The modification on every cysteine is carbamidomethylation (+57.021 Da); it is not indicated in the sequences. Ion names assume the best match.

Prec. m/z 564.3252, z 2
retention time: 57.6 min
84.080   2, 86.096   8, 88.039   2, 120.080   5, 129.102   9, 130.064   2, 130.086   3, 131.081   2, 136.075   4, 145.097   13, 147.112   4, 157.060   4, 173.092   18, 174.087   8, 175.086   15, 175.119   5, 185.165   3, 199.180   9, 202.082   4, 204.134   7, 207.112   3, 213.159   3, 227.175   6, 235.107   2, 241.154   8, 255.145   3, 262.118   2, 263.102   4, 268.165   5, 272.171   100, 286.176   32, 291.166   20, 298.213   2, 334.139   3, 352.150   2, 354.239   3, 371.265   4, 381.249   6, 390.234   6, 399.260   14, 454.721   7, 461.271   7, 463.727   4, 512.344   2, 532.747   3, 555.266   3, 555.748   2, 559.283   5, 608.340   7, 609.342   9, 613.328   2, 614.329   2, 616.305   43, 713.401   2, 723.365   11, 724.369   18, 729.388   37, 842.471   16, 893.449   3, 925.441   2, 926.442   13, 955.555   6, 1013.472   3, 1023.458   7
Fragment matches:
- 175.119: y1 +R
- 272.171: y2 +P
- 559.283: y5 +ATD
- 616.305: y6 +G
- 729.388: y7 +L
- 842.471: y8 +L
- 955.555: y9 +L
- 173.092: b2 +TA
- 286.176: b3 +L
- 399.260: b4 +L
- 512.344: b5 +L
- 255.145: y2-NH3
- 268.165: b3-H2O
- 381.249: b4-H2O
- 145.097: a2
- 371.265: a4
- 199.180: LL-CO internal
- 227.175: LL internal
- 298.213: ALL internal
- 86.096: imm. L/I
- 88.039: imm. D
Possible sequences: {"TALLLGATDPR": "almost certain"}
Modified residues: none
Elemental formula: C49H86N14O16
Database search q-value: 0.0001
Protein's organism: Pisum sativum
Measured neutral mass: 1126.636 Da

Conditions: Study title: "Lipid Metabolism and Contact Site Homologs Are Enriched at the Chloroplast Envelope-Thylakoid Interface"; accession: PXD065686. The sample comes from Lathyrus oleraceus. Conditions of this sample: material: chloroplast membrane fraction; extract: sucrose gradient membrane fraction, in-gel tryptic digest. enzyme=trypsin. Spectra were acquired on Orbitrap Eclipse.